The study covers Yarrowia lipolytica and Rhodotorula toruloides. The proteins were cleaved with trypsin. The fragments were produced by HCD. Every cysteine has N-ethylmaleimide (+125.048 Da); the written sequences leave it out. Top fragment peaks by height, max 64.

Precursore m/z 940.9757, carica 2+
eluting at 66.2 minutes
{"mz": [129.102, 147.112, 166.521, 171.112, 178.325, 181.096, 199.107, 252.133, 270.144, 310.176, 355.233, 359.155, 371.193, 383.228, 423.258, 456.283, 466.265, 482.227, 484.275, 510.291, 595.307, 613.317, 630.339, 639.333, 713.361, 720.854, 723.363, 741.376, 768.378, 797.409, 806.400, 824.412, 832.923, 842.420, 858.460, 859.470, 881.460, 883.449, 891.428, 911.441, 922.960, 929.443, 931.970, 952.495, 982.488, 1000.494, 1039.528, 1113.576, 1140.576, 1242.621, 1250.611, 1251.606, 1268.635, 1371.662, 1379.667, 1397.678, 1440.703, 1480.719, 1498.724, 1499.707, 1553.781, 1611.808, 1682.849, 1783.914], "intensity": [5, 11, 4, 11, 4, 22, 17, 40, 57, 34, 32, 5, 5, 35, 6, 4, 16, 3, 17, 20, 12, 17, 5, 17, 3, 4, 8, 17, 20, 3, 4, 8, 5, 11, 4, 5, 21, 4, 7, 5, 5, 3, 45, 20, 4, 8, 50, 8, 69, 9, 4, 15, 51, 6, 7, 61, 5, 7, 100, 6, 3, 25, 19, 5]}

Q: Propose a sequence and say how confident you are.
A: PTALTEQTSALEESIYK
Posterior probability: 99%

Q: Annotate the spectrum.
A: 147.112 = y1, 310.176 = y2, 423.258 = y3, 510.291 = y4, 639.333 = y5, 768.378 = y6, 881.460 = y7, 952.495 = y8, 1039.528 = y9, 1140.576 = y10, 1268.635 = y11, 1397.678 = y12, 1498.724 = y13, 1611.808 = y14, 806.400 = y14++, 1682.849 = y15, 199.107 = b2, 270.144 = b3, 383.228 = b4, 484.275 = b5, 613.317 = b6, 741.376 = b7, 842.420 = b8, 1000.494 = b10, 1113.576 = b11, 1242.621 = b12, 1371.662 = b13, 129.102 = y1-H2O, 1251.606 = y11-NH3, 1379.667 = y12-H2O, 1480.719 = y13-H2O, 797.409 = y14-H2O++, 832.923 = y15-H2O++, 883.449 = y16-H2O++, 181.096 = b2-H2O, 252.133 = b3-H2O, 466.265 = b5-H2O, 595.307 = b6-H2O, 723.363 = b7-H2O, 824.412 = b8-H2O, 911.441 = b9-H2O, 982.488 = b10-H2O, 171.112 = a2, 355.233 = a4, 456.283 = a5, 931.970 = prec-H2O++, 359.155 = int. TEQ

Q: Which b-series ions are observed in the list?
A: b2, b3, b4, b5, b6, b7, b8, b10, b11, b12 and b13.

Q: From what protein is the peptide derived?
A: RHTO0S25e00628g1_1 (RHTO0S_25e00628g, A0A061BH46, Rhodotorula toruloides), residues 140 to 156 (other genes whose proteins hold it: 2).